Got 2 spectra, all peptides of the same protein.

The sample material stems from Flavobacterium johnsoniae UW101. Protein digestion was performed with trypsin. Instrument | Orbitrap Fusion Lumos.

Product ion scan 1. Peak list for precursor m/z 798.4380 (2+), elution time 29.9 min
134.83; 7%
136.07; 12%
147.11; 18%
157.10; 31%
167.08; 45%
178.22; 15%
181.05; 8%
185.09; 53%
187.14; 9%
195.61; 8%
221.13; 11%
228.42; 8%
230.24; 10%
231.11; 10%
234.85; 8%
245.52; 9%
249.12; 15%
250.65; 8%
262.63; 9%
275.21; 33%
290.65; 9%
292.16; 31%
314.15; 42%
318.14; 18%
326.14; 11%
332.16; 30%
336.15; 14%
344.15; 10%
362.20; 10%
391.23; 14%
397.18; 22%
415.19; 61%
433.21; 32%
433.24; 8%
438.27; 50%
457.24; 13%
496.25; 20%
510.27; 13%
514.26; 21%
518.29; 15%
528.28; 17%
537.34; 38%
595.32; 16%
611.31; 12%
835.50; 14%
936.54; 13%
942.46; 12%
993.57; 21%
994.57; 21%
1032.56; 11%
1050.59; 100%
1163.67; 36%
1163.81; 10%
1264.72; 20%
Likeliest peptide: PSFTLGGTGAAVVYKK [0.99]
Interpreted peaks: Y immonium 136.07, y1 147.11, a2 157.10, b2-18 167.08, b2 185.09, int. FT-28 221.13, int. FT-18 231.11, int. FT 249.12, y2 275.21, int. YK 292.16, b3-18 314.15, int. SFT-18 318.14, b3 332.16, int. SFT 336.15, int. FTL 362.20, int. VYK 391.23, b4-18 415.19, b4 433.21, int. AVVY 433.24, y3 438.27, b5-18 528.28, y4 537.34, y8 835.50, y9 936.54, b11-18 942.46, y10 993.57, y10 iso1 994.57, y11 1050.59, y12 1163.67, y13 1264.72

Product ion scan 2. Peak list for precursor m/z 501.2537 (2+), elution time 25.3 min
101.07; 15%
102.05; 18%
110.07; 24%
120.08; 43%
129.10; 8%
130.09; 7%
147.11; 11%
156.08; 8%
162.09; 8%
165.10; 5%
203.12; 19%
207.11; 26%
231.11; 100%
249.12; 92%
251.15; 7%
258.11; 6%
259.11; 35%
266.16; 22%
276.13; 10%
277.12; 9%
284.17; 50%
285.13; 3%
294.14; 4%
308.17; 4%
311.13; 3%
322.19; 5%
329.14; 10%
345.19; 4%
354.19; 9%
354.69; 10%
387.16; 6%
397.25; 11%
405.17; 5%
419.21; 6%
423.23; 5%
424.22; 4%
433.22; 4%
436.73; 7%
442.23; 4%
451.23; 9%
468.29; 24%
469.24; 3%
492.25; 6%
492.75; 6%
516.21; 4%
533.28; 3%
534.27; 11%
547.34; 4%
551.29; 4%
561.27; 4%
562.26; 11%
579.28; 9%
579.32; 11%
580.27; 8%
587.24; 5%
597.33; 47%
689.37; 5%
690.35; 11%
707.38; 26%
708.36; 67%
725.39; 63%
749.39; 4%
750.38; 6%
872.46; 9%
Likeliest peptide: (+42.01)-SFQEALHK [0.85]; else something unlisted [0.15]
Interpreted peaks: Q immonium 101.07, a1 102.05, H immonium 110.07, F immonium 120.08, y1-18 129.10, y1-17 130.09, y1 147.11, a2 249.12, int. LH 251.15, int. QE 258.11, b2-18 259.11, y2-18 266.16, int. FQ 276.13, b2 277.12, y2 284.17, int. QEA-18 311.13, int. ALH 322.19, int. QEA 329.14, y6-18(2+) 354.19, y6-17(2+) 354.69, b3-18 387.16, y3 397.25, b3 405.17, y7(2+) 436.73, int. QEAL 442.23, int. EALH 451.23, y4 468.29, parent-18(2+) 492.25, parent-18(2+) iso1 492.75, b4-18 516.21, y5-18 579.32, b5-18 587.24, y5 597.33, y6-18 707.38, y6-17 708.36, y6 725.39, y7 872.46

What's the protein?
Carbamoyl-phosphate synthase, large subunit (carB, A5FNT7).

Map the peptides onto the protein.
PSFTLGGTGAAVVYKK (171-186), SFQEALHK (391-398).

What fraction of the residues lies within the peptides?
Sequence coverage is 3% (24 of 951 residues).